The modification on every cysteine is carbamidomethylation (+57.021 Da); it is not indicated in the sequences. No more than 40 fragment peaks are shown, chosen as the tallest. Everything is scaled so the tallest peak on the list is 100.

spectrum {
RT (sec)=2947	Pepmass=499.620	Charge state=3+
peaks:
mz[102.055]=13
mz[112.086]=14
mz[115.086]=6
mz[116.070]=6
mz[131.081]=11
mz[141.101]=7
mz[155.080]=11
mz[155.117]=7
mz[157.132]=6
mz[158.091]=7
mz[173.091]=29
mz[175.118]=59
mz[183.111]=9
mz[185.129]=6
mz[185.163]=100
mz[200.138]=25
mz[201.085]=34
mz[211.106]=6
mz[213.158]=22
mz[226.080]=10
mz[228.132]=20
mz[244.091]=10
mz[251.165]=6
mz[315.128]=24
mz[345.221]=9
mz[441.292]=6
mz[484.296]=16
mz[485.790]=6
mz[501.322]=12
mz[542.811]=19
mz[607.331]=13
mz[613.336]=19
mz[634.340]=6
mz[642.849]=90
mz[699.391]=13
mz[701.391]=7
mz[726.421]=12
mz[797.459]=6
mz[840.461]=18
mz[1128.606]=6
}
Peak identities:
- 175.118: y1
- 501.322: y4
- 251.165: y4++
- 485.790: y8++
- 542.811: y9++
- 607.331: y10++
- 642.849: y11++
- 699.391: y12++
- 213.158: b2
- 158.091: y1-NH3
- 484.296: y4-NH3
- 613.336: y5-NH3
- 726.421: y6-NH3
- 840.461: y7-NH3
- 634.340: y11-NH3++
- 185.163: a2
- 157.132: int(IA-CO)
- 173.091: int(AE-CO)
- 185.129: int(IA)
- 200.138: int(NL-CO)
- 201.085: int(AE)
- 226.080: int(EN-H2O)
- 228.132: int(NL)
- 244.091: int(EN)
- 315.128: int(AEN)
- 102.055: immonium E
- 112.086: immonium R-NH3
Potential peptides:
#1 VIAENLNIEGLRR [99%]
Calculated monoisotopic mass: 1495.8471 Da; From protein: Translation initiation factor IF-2 (infB, Q8CJQ8); Protein positions: 980-992; Neutral mass: 1495.838 Da; Stretches of unproven order: L6-E9, G10-R12

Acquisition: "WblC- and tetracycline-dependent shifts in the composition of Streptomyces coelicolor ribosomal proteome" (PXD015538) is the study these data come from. Sampled organism(s): Streptomyces coelicolor A3(2). Cleavage enzyme: trypsin. Tandem mass spectra were obtained on Q Exactive by means of HCD fragmentation.